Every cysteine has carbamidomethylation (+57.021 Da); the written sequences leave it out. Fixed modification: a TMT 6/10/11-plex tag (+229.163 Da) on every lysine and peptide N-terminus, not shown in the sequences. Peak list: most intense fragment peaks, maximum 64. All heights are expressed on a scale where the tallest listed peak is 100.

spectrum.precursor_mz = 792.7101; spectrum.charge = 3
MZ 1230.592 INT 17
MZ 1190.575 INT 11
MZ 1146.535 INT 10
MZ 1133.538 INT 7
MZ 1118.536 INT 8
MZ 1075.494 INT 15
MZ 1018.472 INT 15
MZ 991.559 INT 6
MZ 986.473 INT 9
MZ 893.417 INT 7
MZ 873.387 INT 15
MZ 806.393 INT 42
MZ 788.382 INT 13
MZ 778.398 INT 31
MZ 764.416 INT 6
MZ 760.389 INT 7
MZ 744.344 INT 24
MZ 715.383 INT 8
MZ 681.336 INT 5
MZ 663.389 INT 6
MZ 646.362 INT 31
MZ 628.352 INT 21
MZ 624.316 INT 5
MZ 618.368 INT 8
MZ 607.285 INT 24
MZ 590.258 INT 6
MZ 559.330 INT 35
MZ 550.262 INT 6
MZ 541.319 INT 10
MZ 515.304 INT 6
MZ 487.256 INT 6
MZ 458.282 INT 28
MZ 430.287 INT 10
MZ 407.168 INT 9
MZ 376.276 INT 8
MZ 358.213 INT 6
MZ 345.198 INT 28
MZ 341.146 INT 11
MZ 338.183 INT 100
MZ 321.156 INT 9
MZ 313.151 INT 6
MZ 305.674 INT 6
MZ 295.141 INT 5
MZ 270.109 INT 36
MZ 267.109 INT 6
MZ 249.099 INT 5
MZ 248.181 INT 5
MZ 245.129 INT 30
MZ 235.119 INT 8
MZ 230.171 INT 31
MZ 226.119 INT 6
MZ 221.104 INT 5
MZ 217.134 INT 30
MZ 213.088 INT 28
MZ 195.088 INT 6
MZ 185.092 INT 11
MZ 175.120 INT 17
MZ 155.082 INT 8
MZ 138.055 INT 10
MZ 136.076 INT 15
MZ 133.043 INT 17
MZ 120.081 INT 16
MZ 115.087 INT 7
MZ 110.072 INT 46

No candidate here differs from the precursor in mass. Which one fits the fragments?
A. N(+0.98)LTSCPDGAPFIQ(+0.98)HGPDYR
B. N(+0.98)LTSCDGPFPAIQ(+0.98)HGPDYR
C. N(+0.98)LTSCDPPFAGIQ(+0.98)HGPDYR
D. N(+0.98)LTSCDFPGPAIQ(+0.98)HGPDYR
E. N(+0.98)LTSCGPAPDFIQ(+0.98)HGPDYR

A, sequence N(+0.98)LTSCPDGAPFIQ(+0.98)HGPDYR. Matches (b and y ions) = 17 for A, 13 for B, 13 for C, 12 for D and 13 for E.

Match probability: 99%
Assignments: 338.183 = y2, 110.072 = H immonium, 806.393 = b5, 270.109 = internal PDG, 559.330 = b3, 646.362 = b4, 778.398 = a5, 230.171 = whole tag, 245.129 = internal PF, 217.134 = internal PF-CO, 458.282 = b2, 345.198 = b1, 213.088 = internal PD, 744.344 = y6, 607.285 = y5, 628.352 = b4-H2O, 1230.592 = y10, 133.043 = C(cam) immonium, 175.120 = y1, 120.081 = F immonium, 873.387 = y7, 1075.494 = b8, 136.076 = Y immonium, 1018.472 = b7, 788.382 = b5-H2O, 341.146 = internal PDGA, 185.092 = internal PD-CO, 1146.535 = b9, 430.287 = a2, 541.319 = b3-H2O, 321.156 = y2-NH3, 407.168 = internal HGPD, 986.473 = y8, 618.368 = a4, 155.082 = internal GP, 1118.536 = a9, 1133.538 = y9, 267.109 = internal Q(+0.98)H, 226.119 = internal GAP, 487.256 = internal PFIQ(+0.98), 550.262 = y4, 590.258 = y5-NH3, 358.213 = internal PFI, 195.088 = internal HG, 624.316 = internal PFIQ(+0.98)H, 295.141 = y5-H2O++, 681.336 = internal PFIQ(+0.98)HG